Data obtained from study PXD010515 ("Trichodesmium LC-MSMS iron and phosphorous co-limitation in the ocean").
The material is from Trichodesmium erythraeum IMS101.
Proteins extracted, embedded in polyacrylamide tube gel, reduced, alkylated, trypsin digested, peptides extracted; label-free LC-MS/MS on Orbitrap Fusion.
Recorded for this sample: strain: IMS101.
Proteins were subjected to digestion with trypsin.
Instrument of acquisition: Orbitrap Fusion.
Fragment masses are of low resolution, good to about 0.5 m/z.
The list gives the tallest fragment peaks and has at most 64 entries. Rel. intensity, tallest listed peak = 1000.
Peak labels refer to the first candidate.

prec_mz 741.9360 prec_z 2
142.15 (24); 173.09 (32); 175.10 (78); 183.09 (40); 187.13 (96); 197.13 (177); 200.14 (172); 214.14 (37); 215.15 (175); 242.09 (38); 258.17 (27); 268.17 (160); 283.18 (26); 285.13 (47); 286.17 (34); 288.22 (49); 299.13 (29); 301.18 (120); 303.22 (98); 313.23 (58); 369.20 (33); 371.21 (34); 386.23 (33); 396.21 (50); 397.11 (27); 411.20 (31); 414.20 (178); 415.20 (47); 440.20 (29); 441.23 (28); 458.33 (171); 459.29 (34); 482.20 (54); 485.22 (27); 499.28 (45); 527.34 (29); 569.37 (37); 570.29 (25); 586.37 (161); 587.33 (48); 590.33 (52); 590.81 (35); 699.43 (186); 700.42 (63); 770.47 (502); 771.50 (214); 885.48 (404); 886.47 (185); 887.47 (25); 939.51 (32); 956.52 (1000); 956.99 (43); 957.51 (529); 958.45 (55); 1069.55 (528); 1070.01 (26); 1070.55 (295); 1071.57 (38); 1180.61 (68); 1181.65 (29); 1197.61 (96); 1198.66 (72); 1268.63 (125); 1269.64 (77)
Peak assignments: 175.10 = y1, 187.13 = a2, 197.13 = b2-H2O, 215.15 = b2, 258.17 = a3, 268.17 = b3-H2O, 286.17 = b3, 288.22 = y2, 386.23 = a4, 396.21 = b4-H2O, 414.20 = b4, 415.20 = b4 M+1, 440.20 = y4-H2O, 458.33 = y4, 459.29 = y4 M+1, 499.28 = a5, 527.34 = b5, 569.37 = y5-NH3, 586.37 = y5, 587.33 = y5 M+1, 699.43 = y6, 700.42 = y6 M+1, 770.47 = y7, 771.50 = y7 M+1, 885.48 = y8, 886.47 = y8 M+1, 939.51 = y9-NH3, 956.52 = y9, 1069.55 = y10, 1180.61 = y11-NH3, 1181.65 = y11-NH3 M+1, 1197.61 = y11, 1198.66 = y11 M+1, 1268.63 = y12, 1269.64 = y12 M+1
Best candidate: LTAQIADALQGLLR
ID confidence: 99%
Mass error: +0.6 ppm; Share of listed intensity explained: 72%; Bond coverage: 11 of 13; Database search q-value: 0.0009; Source protein: GTP cyclohydrolase 1 (folE, Q10VY5); Position in protein: 142-155; Observed mass: 1481.857 Da; Residues the ladder does not order: L1-T2, G11-L12